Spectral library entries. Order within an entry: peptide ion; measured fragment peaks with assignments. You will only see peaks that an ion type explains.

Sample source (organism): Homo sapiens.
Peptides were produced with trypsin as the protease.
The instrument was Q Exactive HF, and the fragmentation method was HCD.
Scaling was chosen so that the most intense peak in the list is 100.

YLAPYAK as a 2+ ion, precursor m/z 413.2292
(70.066, 17) immonium P
(84.081, 10) immonium K-NH3
(86.097, 41) immonium L/I
(129.102, 13) y1-H2O
(130.087, 4) y1-NH3
(136.076, 100) immonium Y
(141.102, 4) internal AP-CO
(147.113, 8) y1
(157.134, 2) internal LA-CO
(169.097, 5) internal AP
(185.129, 2) internal LA
(200.139, 2) y2-H2O
(201.124, 2) y2-NH3
(218.150, 13) y2
(233.129, 4) internal PY-CO
(235.107, 1) internal YA
(239.637, 3) y4 2+
(249.160, 51) a2
(261.124, 4) internal PY
(277.155, 15) b2
(332.161, 13) internal APY
(381.215, 7) y3
(403.198, 8) internal APYA
(478.267, 29) y4
(549.304, 36) y5
(662.387, 10) y6
Posterior probability: 99%

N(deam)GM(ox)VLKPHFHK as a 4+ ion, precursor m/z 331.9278
(101.108, 3) immonium K
(110.072, 18) immonium H
(120.081, 45) immonium F
(129.102, 100) y1-H2O
(130.087, 20) y1-NH3
(145.061, 4) a2
(147.113, 38) y1
(173.056, 3) b2
(216.124, 4) y3 2+
(266.162, 6) y2-H2O
(284.172, 7) y2
(302.080, 3) b3-H2O
(304.131, 5) internal GM(ox)V
(320.091, 7) b3
(384.884, 3) y9 3+
(397.227, 10) y6 2+
(403.891, 7) y10 3+
(413.232, 4) y3-H2O
(431.241, 8) y3
(439.216, 20) b8-NH3 2+
(453.770, 13) y7 2+
(503.304, 20) y8 2+
(510.284, 3) internal KPHF
(568.302, 6) y4
(665.352, 34) y5
(793.445, 4) y6
Posterior probability: 98%